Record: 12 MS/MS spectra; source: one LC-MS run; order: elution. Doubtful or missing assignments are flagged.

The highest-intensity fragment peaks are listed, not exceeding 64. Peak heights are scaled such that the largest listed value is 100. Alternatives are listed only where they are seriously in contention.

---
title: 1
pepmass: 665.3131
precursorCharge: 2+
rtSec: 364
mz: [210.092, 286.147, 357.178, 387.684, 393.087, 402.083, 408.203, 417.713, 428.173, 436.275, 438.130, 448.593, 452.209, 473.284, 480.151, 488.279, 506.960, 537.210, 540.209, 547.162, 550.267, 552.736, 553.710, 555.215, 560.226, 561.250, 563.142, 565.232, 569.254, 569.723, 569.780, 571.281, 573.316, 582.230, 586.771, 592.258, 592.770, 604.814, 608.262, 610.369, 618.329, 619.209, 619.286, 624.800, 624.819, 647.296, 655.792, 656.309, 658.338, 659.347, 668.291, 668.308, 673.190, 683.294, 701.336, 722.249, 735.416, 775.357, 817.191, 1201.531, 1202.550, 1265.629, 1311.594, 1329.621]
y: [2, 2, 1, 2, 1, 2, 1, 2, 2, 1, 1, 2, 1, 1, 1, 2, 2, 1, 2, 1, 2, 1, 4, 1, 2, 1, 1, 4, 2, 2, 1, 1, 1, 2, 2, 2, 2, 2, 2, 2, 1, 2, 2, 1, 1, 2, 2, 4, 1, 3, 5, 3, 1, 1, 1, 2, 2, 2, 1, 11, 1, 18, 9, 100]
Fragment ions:
ion	m/z
y4+	550.267
y6++	387.684
y10++	552.736
y11+	1201.531
y2-H2O+	286.147
y5-H2O+	619.286
y11-H2O++	592.258
b11-H2O++	569.254
precursor-H2O++	656.309
precursor+	1329.621
Peptide: KPGESGHSVM[Oxidation]ER
Estimated confidence: 0.90
Also possible: nothing close
PTMs: oxidation on M10
Monoisotopic mass: 1328.6143 Da
Share of listed intensity explained: 51%
Precursor neutral mass: 1328.612 Da
Residues whose order the peaks leave open: G3-G6, H7-S8, V9-R12

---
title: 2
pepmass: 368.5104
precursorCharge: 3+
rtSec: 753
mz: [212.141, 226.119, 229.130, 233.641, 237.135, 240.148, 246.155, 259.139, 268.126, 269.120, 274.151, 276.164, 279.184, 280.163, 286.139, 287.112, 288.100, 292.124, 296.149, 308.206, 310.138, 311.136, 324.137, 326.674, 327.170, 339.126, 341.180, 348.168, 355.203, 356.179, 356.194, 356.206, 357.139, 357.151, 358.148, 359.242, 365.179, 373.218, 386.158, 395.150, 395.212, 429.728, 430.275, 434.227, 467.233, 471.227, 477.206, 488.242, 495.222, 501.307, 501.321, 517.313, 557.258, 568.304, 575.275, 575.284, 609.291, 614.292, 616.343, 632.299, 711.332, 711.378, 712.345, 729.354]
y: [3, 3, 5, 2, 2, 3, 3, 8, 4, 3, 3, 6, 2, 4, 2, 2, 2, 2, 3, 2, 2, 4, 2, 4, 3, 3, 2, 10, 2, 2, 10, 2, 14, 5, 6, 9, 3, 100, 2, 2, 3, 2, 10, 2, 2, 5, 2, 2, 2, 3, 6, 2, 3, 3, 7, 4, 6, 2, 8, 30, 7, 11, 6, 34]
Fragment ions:
ion	m/z
y2+	276.164
y3+	373.218
y4+	488.242
y5+	575.275
y6+	632.299
y7+	729.354
y7++	365.179
y2-NH3+	259.139
y3-H2O+	355.203
y3-NH3+	356.194
y5-H2O+	557.258
y6-H2O+	614.292
y7-H2O+	711.332
b7-H2O++	357.151
int(DKP)	341.180
int(PGSD)	357.139
Peptide: MDKPGSDPTR
Estimated confidence: 0.99
Also possible: nothing close
PTMs: none
Monoisotopic mass: 1102.5077 Da
Share of listed intensity explained: 57%
Precursor neutral mass: 1102.509 Da
Residues whose order the peaks leave open: M1-K3, T9-R10

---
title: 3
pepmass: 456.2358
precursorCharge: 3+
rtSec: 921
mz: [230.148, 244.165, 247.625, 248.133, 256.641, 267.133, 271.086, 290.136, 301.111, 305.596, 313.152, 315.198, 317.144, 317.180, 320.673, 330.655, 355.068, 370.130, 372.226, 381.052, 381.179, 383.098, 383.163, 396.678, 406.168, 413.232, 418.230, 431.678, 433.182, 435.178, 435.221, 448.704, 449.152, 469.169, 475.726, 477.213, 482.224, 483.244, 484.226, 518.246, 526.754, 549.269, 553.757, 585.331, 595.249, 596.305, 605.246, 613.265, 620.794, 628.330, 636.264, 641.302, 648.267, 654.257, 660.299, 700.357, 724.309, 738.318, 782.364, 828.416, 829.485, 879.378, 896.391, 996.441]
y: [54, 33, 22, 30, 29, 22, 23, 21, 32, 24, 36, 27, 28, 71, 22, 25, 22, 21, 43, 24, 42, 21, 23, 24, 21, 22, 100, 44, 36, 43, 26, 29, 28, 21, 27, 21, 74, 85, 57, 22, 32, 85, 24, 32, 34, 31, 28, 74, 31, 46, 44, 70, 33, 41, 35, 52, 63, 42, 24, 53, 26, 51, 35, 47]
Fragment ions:
ion	m/z
y2+	244.165
y3+	315.198
y4+	372.226
y6+	585.331
y7+	700.357
y9+	828.416
y10++	483.244
b5+	596.305
b7+	782.364
b8+	896.391
b8++	448.704
b10++	526.754
y11-NH3++	518.246
b5-NH3++	290.136
b7-NH3++	383.163
b8-NH3+	879.378
b11-NH3++	553.757
Peptide: KWSHGADNVGAPK
Estimated confidence: 0.99
Also possible: nothing close
PTMs: none
Monoisotopic mass: 1365.6789 Da
Share of listed intensity explained: 26%
Precursor neutral mass: 1365.686 Da
Residues whose order the peaks leave open: K1-S3, P12-K13

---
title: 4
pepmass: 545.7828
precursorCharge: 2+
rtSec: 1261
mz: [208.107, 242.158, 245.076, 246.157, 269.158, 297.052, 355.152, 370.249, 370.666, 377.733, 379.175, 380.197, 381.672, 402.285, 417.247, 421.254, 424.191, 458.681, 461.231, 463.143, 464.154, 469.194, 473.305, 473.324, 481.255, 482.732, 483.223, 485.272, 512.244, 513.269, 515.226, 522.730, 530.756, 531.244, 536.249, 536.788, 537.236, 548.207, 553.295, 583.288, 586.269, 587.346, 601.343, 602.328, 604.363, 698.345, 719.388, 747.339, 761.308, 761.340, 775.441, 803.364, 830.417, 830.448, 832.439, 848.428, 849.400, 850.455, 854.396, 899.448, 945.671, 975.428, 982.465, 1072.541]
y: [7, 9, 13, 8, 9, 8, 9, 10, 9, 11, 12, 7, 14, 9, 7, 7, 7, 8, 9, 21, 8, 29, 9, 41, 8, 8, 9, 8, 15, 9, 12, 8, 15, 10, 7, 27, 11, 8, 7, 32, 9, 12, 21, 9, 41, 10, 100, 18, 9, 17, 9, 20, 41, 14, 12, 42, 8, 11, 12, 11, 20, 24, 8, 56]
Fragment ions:
ion	m/z
y3+	402.285
y4+	473.324
y5+	604.363
y6+	719.388
y7+	848.428
y8++	481.255
y7-H2O+	830.417
b4-H2O+	469.194
Peptide: ELEDMAVKR
Estimated confidence: 0.99
Also possible: nothing close
PTMs: none
Monoisotopic mass: 1089.5488 Da
Share of listed intensity explained: 31%
Precursor neutral mass: 1089.551 Da
Residues whose order the peaks leave open: V7-R9

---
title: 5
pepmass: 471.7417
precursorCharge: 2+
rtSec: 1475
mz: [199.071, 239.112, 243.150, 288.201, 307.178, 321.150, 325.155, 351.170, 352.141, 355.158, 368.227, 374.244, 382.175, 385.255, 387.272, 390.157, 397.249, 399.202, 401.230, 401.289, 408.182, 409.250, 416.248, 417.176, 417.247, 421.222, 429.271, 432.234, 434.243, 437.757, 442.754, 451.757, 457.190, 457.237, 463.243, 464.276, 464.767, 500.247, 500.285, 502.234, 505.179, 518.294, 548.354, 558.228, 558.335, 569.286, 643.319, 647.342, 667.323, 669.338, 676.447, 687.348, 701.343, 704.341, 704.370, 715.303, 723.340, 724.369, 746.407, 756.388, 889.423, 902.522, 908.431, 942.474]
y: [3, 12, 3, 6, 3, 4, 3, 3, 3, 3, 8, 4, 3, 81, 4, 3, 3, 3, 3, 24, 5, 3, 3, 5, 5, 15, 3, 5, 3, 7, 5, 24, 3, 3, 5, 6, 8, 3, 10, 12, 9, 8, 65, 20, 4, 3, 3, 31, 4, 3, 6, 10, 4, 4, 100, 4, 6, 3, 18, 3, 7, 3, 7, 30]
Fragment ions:
ion	m/z
y2+	288.201
y3+	385.255
y4+	500.285
y5+	647.342
y6+	704.370
y7++	421.222
b2+	239.112
b5+	558.228
y3-NH3+	368.227
y6-NH3+	687.348
precursor+	942.474
int(GFDP)	417.176
Peptide: THGFDPLR
Estimated confidence: 0.99
Also possible: nothing close
PTMs: none
Monoisotopic mass: 941.4719 Da
Share of listed intensity explained: 49%
Precursor neutral mass: 941.469 Da
Residues whose order the peaks leave open: L7-R8

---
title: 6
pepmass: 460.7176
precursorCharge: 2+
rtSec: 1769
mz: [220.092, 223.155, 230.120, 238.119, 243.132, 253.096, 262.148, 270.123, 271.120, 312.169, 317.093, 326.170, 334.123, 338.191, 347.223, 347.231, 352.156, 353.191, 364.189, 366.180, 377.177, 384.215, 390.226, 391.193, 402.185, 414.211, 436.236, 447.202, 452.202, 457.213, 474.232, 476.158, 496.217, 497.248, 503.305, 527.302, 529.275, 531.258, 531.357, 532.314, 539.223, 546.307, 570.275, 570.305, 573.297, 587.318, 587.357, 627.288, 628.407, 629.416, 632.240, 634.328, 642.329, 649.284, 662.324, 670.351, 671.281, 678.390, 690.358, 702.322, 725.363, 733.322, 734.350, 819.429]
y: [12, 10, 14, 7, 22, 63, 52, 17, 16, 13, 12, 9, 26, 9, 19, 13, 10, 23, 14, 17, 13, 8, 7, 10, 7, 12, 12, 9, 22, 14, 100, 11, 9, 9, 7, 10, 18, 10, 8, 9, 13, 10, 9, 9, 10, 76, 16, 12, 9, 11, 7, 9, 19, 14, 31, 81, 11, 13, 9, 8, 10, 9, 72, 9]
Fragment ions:
ion	m/z
y2+	262.148
y3+	377.177
y4+	474.232
y5+	587.318
y6+	734.350
b2+	334.123
b3+	447.202
y6-CH4SO+	670.351
b2-CH4SO+	270.123
precursor-NH3++	452.202
int(IPD)	326.170
Peptide: WM[Oxidation]IPDSR
Estimated confidence: 0.99
Also possible: nothing close
PTMs: oxidation on M2
Monoisotopic mass: 919.4222 Da
Share of listed intensity explained: 41%
Precursor neutral mass: 919.421 Da
Residues whose order the peaks leave open: S6-R7

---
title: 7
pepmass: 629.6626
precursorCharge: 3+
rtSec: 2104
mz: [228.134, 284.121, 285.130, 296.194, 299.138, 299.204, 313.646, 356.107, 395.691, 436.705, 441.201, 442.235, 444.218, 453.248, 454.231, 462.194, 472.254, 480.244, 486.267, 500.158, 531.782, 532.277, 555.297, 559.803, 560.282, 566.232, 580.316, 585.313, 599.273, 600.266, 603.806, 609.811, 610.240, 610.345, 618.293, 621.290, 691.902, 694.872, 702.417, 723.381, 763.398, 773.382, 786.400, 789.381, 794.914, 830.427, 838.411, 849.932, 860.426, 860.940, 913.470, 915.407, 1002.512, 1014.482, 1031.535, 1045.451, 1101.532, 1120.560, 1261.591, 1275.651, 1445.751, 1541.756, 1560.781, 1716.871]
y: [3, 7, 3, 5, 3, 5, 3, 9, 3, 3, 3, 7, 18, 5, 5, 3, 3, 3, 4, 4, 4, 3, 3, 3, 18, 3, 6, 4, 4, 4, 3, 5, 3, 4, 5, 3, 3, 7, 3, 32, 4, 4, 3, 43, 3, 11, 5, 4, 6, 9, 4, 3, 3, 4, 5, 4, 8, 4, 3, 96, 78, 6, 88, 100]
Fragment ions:
ion	m/z
y4+	444.218
y6+	763.398
y10++	560.282
y11++	609.811
y12+	1275.651
y13++	694.872
y14+	1445.751
y14++	723.381
y15+	1560.781
y16++	830.427
y17+	1716.871
b3+	228.134
b5+	442.235
y10-H2O+	1101.532
y17-H2O++	849.932
Peptide: AVGVDGIGVGGELYRPGDR
Estimated confidence: 0.99
Also possible: nothing close
PTMs: none
Monoisotopic mass: 1885.9646 Da
Share of listed intensity explained: 67%
Precursor neutral mass: 1885.966 Da
Residues whose order the peaks leave open: A1-V2, G10-L13, Y14-R15, P16-R19

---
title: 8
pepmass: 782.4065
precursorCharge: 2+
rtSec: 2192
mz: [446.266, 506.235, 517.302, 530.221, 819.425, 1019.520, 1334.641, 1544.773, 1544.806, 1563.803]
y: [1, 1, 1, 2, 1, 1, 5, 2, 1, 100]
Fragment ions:
ion	m/z
y4+	446.266
y5+	517.302
b4+	530.221
precursor+	1563.803
Peptide: EREDSGLFLAEGLK
Estimated confidence: 0.60
Also possible: nothing close
Precursor neutral mass: 1562.798 Da

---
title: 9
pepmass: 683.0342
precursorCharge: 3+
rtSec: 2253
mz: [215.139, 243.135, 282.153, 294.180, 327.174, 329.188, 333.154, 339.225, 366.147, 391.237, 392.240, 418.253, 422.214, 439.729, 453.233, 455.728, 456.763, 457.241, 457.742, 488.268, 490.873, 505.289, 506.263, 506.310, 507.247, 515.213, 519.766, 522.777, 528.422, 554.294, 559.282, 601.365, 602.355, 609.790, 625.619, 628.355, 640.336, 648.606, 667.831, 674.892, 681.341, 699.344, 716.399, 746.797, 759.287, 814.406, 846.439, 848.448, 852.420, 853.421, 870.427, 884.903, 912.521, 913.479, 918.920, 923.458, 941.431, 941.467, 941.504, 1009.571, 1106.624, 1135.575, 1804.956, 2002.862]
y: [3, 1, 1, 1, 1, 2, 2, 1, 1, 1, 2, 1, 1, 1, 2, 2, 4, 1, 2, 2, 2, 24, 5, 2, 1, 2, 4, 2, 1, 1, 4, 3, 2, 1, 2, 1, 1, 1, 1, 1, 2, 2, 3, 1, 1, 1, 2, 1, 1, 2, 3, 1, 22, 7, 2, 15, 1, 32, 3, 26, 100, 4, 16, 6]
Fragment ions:
ion	m/z
y5+	601.365
y6+	716.399
y8+	912.521
y8++	456.763
y9+	1009.571
y9++	505.289
y10+	1106.624
y16++	846.439
y17+	1804.956
b2+	243.135
b8+	870.427
b9+	941.467
b10++	519.766
b11+	1135.575
b8-H2O+	852.420
b9-H2O+	923.458
b11-H2O++	559.282
a2+	215.139
a9+	913.479
int(PPV)	294.180
int(PPPV)	391.237
int(PPPVD)	506.263
b8-H2O+ iso1	853.421
Peptide: EILGREDGAPPPVDLALER
Estimated confidence: 0.90
Also possible: nothing close
PTMs: none
Monoisotopic mass: 2046.0746 Da
Share of listed intensity explained: 81%
Precursor neutral mass: 2046.081 Da
Residues whose order the peaks leave open: E1-I2, G4-G8, P12-V13, L15-R19

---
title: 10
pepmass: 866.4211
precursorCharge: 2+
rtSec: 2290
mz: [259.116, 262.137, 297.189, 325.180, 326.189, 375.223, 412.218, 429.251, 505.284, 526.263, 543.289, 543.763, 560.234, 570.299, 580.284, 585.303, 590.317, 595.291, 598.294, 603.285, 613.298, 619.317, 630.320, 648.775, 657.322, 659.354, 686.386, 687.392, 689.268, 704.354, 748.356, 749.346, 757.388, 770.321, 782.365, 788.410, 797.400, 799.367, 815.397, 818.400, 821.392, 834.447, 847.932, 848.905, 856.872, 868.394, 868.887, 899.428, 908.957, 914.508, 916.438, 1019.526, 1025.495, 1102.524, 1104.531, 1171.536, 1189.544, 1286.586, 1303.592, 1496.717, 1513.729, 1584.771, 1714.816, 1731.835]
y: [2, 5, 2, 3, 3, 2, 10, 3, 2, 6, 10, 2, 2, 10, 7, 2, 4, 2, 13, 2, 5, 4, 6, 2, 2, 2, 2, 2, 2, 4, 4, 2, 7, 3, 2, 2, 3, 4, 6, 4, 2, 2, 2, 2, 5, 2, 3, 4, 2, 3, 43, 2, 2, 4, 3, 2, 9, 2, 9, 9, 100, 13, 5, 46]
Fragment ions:
ion	m/z
y2+	262.137
y3+	375.223
y5+	590.317
y6+	704.354
y8+	916.438
y9+	1102.524
y10+	1189.544
y11+	1303.592
y13+	1513.729
y14+	1584.771
b4+	429.251
b5+	543.289
b6+	630.320
y8-NH3+	899.428
y10-H2O+	1171.536
y11-NH3+	1286.586
y13-NH3+	1496.717
y13-H2O++	748.356
b5-NH3+	526.263
b6-NH3+	613.298
b7-NH3+	799.367
precursor+	1731.835
int(PLNS)	412.218
int(PLNSW)	598.294
Peptide: FAPLNSWPDNTNLDK
Estimated confidence: 0.99
Also possible: nothing close
PTMs: none
Monoisotopic mass: 1730.8264 Da
Share of listed intensity explained: 73%
Precursor neutral mass: 1730.828 Da
Residues whose order the peaks leave open: P3-L4, P8-D9, T11-N12, D14-K15

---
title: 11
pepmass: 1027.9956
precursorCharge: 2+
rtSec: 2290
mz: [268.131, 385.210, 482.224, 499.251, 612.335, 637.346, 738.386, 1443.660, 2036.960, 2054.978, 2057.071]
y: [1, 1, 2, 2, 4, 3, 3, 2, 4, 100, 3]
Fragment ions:
ion	m/z
y5+	637.346
y6+	738.386
y13+	1443.660
b4+	385.210
b5+	499.251
b6+	612.335
b3-H2O+	268.131
b5-NH3+	482.224
precursor+	2054.978
Peptide: DGLVNILGGC[Carbamidomethyl]C[Carbamidomethyl]GTTPDHIR
Estimated confidence: 0.90
Also possible: nothing close
PTMs: carbamidomethylation on C10 and carbamidomethylation on C11
Monoisotopic mass: 2053.9673 Da
Share of listed intensity explained: 94%
Precursor neutral mass: 2053.977 Da
Residues whose order the peaks leave open: D1-V4, L7-T13, P15-R19

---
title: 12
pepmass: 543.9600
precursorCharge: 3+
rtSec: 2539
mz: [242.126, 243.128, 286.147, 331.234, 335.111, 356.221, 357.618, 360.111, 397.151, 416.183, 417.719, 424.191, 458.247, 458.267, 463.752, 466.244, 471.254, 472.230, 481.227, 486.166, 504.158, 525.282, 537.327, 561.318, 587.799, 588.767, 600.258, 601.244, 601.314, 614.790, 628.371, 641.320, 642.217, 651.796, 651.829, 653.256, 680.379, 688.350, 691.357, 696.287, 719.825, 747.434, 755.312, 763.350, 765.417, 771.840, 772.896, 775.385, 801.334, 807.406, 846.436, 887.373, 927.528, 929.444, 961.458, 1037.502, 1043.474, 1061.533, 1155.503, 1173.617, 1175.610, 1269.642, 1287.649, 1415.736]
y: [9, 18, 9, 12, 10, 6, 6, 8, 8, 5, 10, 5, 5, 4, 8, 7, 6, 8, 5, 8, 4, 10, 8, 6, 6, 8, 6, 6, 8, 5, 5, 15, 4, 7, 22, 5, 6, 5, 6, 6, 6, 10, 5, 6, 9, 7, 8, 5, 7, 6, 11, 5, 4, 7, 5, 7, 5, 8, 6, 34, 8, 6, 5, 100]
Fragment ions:
ion	m/z
y3+	331.234
y7+	846.436
y8+	961.458
y8++	481.227
y10+	1173.617
y11++	651.829
y12+	1415.736
y8-H2O++	472.230
b11-H2O++	641.320
int(ILE)	356.221
Peptide: TILELVDHC[Carbamidomethyl]AFALK
Estimated confidence: 0.90
Also possible: nothing close
PTMs: carbamidomethylation on C9
Monoisotopic mass: 1628.8596 Da
Share of listed intensity explained: 37%
Precursor neutral mass: 1628.858 Da
Residues whose order the peaks leave open: T1-I2, L5-V6, H8-F11, A12-K14

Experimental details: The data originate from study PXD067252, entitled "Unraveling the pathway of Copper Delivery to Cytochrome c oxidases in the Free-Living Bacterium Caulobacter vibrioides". In terms of species, the sample is from Caulobacter vibrioides NA1000. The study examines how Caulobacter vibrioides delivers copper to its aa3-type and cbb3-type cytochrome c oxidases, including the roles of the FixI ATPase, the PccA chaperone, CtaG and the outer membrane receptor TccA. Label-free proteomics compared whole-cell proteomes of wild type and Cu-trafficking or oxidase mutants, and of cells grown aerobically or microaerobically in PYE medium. Experimental condition: strain: NA1000; material: whole cells. Cleavage enzyme: trypsin. MS/MS acquired on timsTOF Pro.